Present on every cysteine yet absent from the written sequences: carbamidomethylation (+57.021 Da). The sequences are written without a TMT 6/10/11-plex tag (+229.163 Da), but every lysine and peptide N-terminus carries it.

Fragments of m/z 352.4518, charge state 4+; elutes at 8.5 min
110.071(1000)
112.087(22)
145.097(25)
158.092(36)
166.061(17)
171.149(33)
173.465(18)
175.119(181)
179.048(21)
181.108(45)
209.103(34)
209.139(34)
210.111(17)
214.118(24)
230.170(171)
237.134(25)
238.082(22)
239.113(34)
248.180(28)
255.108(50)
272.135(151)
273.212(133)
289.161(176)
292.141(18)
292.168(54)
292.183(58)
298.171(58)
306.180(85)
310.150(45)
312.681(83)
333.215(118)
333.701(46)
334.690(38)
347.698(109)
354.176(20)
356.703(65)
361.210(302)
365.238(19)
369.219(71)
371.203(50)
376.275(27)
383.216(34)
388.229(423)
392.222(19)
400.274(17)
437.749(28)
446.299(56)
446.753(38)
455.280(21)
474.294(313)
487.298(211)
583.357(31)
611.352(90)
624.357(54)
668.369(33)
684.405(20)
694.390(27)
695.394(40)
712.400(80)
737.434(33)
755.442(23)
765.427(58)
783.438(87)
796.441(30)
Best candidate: MLHTAHVVNR
Confidence: 99%
Modifications: only the fixed ones
Theoretical neutral mass: 1405.7815 Da
Error: -2.4 ppm
Explained intensity: 83%
Bond coverage: 9 of 9
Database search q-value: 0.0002
Measured neutral mass: 1405.778 Da
Ion assignments:
110.071(1000) imm. H
112.087(22) imm. R-NH3
145.097(25) ?
158.092(36) y1-NH3
166.061(17) ?
171.149(33) ?
173.465(18) ?
175.119(181) y1
179.048(21) ?
181.108(45) internal AH-CO
209.103(34) internal AH
209.139(34) internal HV-CO
210.111(17) ?
214.118(24) internal VN
230.170(171) cleaved tag
237.134(25) internal HV
238.082(22) ?
239.113(34) internal HT
248.180(28) ?
255.108(50) ?
272.135(151) y2-NH3
273.212(133) ?
289.161(176) y2
292.141(18) internal HTA-H2O
292.168(54) ?
292.183(58) ?
298.171(58) ?
306.180(85) b3++
310.150(45) internal HTA
312.681(83) y5++
333.215(118) a1
333.701(46) ?
334.690(38) ?
347.698(109) b4-H2O++
354.176(20) ?
356.703(65) b4++
361.210(302) b1
365.238(19) ?
369.219(71) ?
371.203(50) y3-NH3
376.275(27) ?
383.216(34) b5-H2O++
388.229(423) y3
392.222(19) b5++
400.274(17) ?
437.749(28) ?
446.299(56) a2
446.753(38) ?
455.280(21) ?
474.294(313) b2
487.298(211) y4
583.357(31) a3
611.352(90) b3
624.357(54) y5
668.369(33) ?
684.405(20) a4
694.390(27) b4-H2O
695.394(40) y6
712.400(80) b4
737.434(33) ?
755.442(23) a5
765.427(58) b5-H2O
783.438(87) b5
796.441(30) y7

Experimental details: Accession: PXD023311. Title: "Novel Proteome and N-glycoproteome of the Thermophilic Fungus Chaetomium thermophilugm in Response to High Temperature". Taxon: Thermochaetoides thermophila. Conditions of this sample: strain: CGMCC 3.17990; material: mycelium; medium: CCM medium; time: 3 days growth; temperature: 30, 50 and 55 °C mixed in one TMT set; fraction: 10. The peptides come from proteins digested with trypsin. Recorded with HCD fragmentation (instrument: Q Exactive Plus).